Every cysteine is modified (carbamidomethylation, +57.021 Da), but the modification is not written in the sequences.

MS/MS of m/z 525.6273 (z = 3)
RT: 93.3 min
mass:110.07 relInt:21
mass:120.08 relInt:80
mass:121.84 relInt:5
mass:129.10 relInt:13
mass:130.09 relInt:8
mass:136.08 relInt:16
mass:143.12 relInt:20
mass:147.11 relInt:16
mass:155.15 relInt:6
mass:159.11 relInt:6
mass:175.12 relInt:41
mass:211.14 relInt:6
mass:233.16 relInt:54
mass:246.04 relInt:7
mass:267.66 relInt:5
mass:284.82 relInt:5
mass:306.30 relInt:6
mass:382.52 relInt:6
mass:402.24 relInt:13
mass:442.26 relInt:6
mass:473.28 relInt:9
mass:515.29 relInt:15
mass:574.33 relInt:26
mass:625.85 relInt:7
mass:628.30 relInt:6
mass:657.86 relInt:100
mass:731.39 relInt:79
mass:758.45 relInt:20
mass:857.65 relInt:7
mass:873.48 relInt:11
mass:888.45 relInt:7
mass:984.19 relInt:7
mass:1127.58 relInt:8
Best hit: IFGIDRDAITQAVR
Probability correct: 0.99
Other possibilities: n/a
Mass error: +1.5 ppm; Matched intensity: 70%; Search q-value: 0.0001; Source protein: Transketolase (TKT, A0A671VZ43); Protein positions: 605-618; Protein's organism: Sparus aurata
Labelled peaks:
| m/z | ion |
|---|---|
| 120.08 | immonium F |
| 175.12 | y1 |
| 233.16 | a2 |
| 473.28 | y4 |
| 515.29 | y9^2+ |
| 574.33 | y5 |
| 657.86 | y12^2+ |
| 731.39 | y13^2+ |
| 758.45 | y7 |
| 873.48 | y8 |
| 888.45 | b8 |
| 1127.58 | y10-17 |

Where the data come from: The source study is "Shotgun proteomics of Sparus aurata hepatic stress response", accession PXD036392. The material is from Sparus aurata. Conditions of this sample: material: liver; trial: overcrowding; time: 54 days. Proteolysis was carried out with trypsin. Acquisition was done on Q Exactive.